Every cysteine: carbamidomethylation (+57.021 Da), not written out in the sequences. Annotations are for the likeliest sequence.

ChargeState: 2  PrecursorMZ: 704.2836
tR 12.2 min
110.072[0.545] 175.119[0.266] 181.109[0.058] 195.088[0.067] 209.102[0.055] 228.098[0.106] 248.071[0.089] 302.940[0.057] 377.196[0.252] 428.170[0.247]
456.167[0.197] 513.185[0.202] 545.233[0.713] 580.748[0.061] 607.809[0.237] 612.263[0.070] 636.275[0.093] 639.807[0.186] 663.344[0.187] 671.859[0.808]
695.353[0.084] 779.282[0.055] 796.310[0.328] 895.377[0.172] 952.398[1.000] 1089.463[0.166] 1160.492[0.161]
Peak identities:
* 175.119 = y1
* 377.196 = y3
* 636.275 = y6
* 796.310 = y7
* 895.377 = y8
* 952.398 = y9
* 1089.463 = y10
* 545.233 = y10++
* 1160.492 = y11
* 580.748 = y11++
* 248.071 = b2
* 456.167 = b4
* 513.185 = b5
* 612.263 = b6
* 779.282 = y7-NH3
* 428.170 = a4
* 181.109 = int. AH-CO
* 195.088 = int. HG
* 209.102 = int. AH
* 110.072 = H immonium
Candidate: SCAHGVCGSDAMR
Est. probability: 0.99
Mods: only the fixed ones | Molecular formula: C52H86N20O20S3 | Calculated mass: 1406.5489 Da | Error: +2.6 ppm | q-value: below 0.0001 | From protein: Succinate dehydrogenase iron-sulfur subunit (sdhB, Q0RRH0) | Residues: 74-86 | Organism: Frankia alni

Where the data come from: The sample under study is from Frankia alni ACN14a. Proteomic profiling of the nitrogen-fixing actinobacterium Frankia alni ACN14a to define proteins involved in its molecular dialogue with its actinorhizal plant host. Sample conditions: strain: ACN14a. The protein sample was treated with trypsin for digestion. Data acquired on Q Exactive.